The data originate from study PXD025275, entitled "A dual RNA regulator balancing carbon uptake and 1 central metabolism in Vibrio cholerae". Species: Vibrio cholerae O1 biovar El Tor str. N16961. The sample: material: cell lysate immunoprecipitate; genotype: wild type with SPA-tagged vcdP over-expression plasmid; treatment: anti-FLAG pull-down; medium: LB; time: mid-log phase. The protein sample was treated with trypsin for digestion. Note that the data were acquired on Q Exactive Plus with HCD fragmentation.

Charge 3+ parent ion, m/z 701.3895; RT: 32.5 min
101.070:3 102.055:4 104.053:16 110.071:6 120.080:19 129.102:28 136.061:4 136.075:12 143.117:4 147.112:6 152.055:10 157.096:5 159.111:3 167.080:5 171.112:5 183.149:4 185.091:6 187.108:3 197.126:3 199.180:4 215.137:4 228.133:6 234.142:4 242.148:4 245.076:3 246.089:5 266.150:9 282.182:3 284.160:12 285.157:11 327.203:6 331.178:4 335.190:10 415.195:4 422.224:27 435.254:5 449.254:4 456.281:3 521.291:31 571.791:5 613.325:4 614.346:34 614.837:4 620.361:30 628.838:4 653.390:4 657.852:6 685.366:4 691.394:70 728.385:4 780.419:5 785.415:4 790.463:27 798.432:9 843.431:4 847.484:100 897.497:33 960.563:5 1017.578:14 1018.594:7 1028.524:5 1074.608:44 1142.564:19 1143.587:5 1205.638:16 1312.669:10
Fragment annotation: y_1 147.112; y_2 234.142; y_3 335.190; y_4 422.224; y_5 521.291; y_6 620.361; y_7 691.394; y_8 790.463; y_9 847.484; y_10 960.563; y_11 1017.578; y_12 1074.608; y_13 1205.638; b_2 2+ 129.102; b_5 614.346; b_7 798.432; b_8 897.497; b_8 2+ 449.254; b_9 1028.524; b_11 1142.564; b_11 2+ 571.791; b_13 1312.669; b_7-H2O 780.419; int GL-CO 143.117; int GV 157.096; int SV-CO 159.111; int PS-H2O 167.080; int GL 171.112; int PS 185.091; int SV 187.108; int GGL 228.133; int DE 245.076; int MGG 246.089; int PSV-H2O 266.150; int PSV 284.160; int GLGV 327.203; int PSVM 415.195; immonium E 102.055; immonium M 104.053
Ranked matches:
* KKDELPSVMGGLGVAVVSTSK, probability 99%
Calculated monoisotopic mass: 2101.1453 Da
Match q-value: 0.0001
Protein match: Small ribosomal subunit protein uS8 (rpsH, Q9KNZ8)
Residues: 88-108
Protein's organism: Vibrio cholerae